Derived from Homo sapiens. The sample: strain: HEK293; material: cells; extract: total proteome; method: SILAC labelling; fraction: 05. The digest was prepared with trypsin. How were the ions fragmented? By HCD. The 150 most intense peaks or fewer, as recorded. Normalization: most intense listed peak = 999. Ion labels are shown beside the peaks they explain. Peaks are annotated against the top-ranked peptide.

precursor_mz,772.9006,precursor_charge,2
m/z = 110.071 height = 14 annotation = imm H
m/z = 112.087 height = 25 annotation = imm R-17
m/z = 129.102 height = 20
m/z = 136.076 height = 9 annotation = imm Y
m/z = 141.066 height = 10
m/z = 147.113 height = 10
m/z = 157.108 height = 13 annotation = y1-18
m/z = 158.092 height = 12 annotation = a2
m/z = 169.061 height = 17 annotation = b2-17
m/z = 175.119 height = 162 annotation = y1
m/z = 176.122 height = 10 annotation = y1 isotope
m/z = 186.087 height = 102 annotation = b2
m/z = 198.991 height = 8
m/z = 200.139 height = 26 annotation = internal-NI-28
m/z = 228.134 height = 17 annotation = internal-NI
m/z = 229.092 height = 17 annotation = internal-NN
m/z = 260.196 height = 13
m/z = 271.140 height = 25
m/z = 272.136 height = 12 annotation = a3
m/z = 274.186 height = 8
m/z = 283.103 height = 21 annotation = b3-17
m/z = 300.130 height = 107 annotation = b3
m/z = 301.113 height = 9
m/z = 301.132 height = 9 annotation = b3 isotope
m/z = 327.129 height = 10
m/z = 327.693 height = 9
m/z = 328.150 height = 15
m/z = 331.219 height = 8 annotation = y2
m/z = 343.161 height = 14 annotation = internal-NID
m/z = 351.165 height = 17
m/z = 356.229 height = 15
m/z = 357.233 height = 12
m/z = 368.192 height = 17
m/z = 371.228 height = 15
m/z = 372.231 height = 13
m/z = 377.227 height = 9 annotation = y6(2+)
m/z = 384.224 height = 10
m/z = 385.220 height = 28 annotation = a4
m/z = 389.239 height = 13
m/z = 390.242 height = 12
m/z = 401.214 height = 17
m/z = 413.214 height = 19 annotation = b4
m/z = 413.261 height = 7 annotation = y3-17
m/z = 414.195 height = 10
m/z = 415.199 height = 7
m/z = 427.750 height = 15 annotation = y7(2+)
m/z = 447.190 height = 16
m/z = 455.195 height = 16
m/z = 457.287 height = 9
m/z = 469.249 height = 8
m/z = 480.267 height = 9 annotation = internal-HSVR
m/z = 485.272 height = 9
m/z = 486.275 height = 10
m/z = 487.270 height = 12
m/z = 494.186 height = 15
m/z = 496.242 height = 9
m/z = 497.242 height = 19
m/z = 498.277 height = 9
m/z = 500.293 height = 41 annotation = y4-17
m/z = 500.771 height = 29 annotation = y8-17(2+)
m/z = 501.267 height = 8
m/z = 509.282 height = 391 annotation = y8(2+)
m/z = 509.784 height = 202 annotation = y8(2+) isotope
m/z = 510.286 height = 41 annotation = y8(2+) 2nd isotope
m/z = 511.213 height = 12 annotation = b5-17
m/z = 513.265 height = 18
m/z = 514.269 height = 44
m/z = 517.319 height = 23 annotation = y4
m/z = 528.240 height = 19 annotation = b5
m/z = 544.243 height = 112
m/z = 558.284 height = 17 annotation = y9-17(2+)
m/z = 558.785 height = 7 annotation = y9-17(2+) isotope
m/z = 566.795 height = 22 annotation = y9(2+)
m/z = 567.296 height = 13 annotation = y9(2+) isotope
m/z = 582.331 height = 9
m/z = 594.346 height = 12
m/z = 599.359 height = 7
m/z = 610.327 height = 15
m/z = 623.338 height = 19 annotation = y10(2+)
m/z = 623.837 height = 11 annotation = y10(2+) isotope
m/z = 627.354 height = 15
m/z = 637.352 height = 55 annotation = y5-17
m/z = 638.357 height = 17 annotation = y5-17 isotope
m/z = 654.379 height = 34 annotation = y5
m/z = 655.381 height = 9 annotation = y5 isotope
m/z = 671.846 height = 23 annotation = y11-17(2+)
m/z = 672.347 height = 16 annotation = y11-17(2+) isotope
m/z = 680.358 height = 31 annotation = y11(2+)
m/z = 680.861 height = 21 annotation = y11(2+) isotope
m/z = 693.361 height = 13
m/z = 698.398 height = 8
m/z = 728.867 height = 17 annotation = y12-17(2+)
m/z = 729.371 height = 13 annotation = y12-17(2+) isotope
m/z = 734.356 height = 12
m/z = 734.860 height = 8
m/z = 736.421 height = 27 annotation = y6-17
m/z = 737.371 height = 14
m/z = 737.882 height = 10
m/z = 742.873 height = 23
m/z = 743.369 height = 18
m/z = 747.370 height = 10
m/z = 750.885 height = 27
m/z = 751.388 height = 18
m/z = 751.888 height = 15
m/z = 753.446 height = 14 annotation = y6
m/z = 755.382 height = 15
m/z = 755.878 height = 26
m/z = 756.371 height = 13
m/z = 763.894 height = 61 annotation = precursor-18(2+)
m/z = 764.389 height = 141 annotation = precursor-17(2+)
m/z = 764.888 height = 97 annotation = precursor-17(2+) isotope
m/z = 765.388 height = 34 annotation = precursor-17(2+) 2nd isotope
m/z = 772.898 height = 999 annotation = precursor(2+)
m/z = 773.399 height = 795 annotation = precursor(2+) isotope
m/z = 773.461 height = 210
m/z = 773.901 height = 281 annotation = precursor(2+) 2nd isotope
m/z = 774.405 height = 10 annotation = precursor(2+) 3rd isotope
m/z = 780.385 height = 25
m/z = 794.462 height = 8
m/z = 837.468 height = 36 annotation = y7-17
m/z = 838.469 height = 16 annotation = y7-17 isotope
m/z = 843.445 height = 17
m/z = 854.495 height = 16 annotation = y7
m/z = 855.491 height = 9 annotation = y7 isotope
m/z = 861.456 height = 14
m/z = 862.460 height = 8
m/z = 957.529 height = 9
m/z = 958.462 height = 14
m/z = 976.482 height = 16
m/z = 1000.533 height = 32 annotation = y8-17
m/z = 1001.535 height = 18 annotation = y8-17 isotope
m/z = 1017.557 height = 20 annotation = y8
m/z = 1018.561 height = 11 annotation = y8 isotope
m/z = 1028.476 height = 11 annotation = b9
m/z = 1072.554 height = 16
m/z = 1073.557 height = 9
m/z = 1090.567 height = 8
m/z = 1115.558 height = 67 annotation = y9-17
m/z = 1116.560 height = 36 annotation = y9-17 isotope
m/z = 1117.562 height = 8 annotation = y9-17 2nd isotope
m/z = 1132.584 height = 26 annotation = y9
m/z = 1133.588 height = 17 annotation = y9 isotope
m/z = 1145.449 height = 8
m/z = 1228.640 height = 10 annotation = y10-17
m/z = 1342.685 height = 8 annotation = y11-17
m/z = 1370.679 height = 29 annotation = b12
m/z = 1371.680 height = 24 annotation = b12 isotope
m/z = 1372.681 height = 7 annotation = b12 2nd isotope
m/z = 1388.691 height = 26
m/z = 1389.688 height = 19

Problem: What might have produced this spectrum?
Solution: ANNIDYTVHSVRR
Reliability: 99%

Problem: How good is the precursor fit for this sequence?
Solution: The calculated value is m/z 772.9000, and the resulting error is +0.7 ppm.

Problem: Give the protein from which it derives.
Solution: Tripeptidyl-peptidase 2 (TPP2, P29144), residues 468 to 480.

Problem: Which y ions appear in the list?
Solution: y1, y2, y4, y5, y6, y7, y8, y9, y10 and y11.

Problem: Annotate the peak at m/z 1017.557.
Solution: At m/z 1017.557 the ion is y8, which denotes the last 8 residues (YTVHSVRR), charge 1+.